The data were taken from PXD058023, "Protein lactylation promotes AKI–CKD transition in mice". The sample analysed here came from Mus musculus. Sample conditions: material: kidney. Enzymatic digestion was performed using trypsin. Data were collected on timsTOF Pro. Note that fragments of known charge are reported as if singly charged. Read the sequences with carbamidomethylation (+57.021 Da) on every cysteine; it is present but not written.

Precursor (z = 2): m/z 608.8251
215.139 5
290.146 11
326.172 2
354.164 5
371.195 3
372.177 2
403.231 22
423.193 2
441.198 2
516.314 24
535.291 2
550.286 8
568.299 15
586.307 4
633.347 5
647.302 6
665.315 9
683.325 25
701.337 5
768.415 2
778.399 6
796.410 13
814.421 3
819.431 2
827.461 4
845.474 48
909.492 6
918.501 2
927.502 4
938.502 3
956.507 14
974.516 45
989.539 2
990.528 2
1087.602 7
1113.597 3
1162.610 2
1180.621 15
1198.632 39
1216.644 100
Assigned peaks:
290.146: y2
403.231: y3
516.314: y4
845.474: y6
974.516: y7
1087.602: y8
372.177: b3
586.307: b4
701.337: b5
814.421: b6
927.502: b7
827.461: y6-H2O
956.507: y7-H2O
354.164: b3-H2O
568.299: b4-H2O
683.325: b5-H2O
796.410: b6-H2O
909.492: b7-H2O
215.139: a2
1216.644: precursor
Top candidate: ELEK[+86.0368]DLIDR
Reliability: 90%
Modified residues: hydroxyisobutyrylation on K4 | Share of listed intensity explained: 75% | Cleavages seen: 7 of 8 | Residues the ladder does not order: D8-R9